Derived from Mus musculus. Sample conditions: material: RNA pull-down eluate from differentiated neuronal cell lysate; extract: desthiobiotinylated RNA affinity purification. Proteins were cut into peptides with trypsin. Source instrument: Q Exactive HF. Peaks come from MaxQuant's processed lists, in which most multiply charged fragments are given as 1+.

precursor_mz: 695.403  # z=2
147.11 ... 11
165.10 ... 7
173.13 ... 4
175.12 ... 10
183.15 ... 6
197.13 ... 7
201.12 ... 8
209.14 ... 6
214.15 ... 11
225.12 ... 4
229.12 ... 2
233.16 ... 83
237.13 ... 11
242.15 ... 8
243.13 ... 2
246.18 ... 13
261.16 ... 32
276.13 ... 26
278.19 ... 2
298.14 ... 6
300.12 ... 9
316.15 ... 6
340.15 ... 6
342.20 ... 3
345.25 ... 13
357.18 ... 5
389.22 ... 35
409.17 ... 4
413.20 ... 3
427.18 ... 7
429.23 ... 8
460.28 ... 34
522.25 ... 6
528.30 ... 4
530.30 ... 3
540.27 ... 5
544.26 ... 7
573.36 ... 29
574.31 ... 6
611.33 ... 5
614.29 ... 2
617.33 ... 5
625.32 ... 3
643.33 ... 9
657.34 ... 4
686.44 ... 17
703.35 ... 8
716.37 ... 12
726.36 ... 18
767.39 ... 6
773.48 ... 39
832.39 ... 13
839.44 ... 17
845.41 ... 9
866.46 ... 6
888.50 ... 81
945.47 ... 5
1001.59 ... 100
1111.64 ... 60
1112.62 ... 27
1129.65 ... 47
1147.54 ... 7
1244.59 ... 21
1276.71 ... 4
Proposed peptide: LFQLDSLIDVVK
Assignment confidence: 99%
Could also be: n/a
PTMs: none; Chemical formula: C65H108N14O19; Theoretical neutral mass: 1388.7915 Da; Bonds covered: 11 of 11; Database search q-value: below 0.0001; Species: Mus musculus; Residues the ladder does not order: none
Matched peaks:
y9	1001.59
a2	233.16
y8	888.50
y10-H2O	1111.64
y10	1129.65
y7	773.48
b3	389.22
y4	460.28
b2	261.16
y5	573.36
y10-NH3	1112.62
internal FQ	276.13
y6	686.44
y2	246.18
y3	345.25
y1	147.11
internal QL-CO	214.15
internal LDSL	429.23
internal SL	201.12
internal QL	242.15
internal LDS-H2O	298.14
internal LDS	316.15
b5	617.33
internal QLD	357.18
y11	1276.71
internal SL-CO	173.13
internal LID	342.20
internal LD	229.12